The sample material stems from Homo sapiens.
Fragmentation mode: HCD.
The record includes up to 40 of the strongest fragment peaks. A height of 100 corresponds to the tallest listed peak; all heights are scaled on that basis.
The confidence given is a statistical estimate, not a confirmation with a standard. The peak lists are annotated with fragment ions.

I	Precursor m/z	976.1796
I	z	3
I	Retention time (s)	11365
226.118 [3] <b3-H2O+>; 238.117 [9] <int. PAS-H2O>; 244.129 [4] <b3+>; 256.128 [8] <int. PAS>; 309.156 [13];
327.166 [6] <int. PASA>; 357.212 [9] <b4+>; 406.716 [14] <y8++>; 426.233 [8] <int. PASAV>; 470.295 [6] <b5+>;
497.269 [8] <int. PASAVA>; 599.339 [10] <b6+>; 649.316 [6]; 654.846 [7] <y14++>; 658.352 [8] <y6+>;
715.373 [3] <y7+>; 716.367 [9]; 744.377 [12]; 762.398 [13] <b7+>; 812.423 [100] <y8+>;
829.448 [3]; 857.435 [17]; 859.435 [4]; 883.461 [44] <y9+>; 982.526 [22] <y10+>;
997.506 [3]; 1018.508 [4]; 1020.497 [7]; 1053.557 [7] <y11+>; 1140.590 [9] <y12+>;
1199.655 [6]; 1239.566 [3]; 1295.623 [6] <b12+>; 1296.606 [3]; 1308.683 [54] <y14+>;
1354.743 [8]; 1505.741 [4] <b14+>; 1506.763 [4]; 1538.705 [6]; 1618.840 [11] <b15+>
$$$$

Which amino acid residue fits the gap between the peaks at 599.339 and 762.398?
A difference of 163.059 is observed; it matches tyrosine (Y), residue mass 163.063.

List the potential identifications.
ATALLEYPEYSGPLLPASAVAPGPSALDR
Chance of being right: 99%
Not ruled out: -

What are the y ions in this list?
y6, y7, y8, y9, y10, y11, y12 and y14.